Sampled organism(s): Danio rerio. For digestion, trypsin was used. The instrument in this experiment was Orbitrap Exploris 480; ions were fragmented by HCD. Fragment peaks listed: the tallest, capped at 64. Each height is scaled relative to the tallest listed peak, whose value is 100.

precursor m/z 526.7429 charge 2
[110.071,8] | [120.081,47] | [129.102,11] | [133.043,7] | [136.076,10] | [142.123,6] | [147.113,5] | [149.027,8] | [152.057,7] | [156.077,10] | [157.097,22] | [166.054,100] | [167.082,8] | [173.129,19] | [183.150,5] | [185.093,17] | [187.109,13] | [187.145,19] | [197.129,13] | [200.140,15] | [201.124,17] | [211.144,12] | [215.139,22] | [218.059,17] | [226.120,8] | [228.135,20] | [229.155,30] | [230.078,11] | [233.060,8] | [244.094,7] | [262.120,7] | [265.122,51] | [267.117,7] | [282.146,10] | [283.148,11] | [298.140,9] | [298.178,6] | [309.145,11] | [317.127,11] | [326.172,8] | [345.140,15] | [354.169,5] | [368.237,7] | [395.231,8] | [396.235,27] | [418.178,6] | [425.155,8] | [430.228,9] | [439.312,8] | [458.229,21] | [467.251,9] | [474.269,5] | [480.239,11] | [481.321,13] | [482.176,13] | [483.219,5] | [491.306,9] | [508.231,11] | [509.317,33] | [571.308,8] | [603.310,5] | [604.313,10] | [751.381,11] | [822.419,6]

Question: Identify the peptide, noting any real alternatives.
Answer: ITENIGC[Carbamidomethyl]VM[Oxidation]
Conf.: 0.99

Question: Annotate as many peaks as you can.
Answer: 166.054 (y1), 265.122 (y2), 425.155 (y3), 482.176 (y4), 215.139 (b2), 458.229 (b4), 571.308 (b5), 201.124 (y2-CH4SO), 418.178 (y4-CH4SO), 197.129 (b2-H2O), 326.172 (b3-H2O), 187.145 (a2), 430.228 (a4), 317.127 (int. GC[Carbamidomethyl]V), 345.140 (int. TEN), 133.043 (Imm-C(cam))

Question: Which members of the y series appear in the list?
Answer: y1, y2, y3 and y4.

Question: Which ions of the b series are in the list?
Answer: b2, b4 and b5.

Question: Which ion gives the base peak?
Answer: m/z 166.054 is labelled y1, which refers to the last residue (M), charge 1+.

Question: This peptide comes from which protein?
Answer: Proteasome subunit alpha type (psma6a, Q7SXN6), residues 72 to 80 (not unique: other genes encoding it, 1).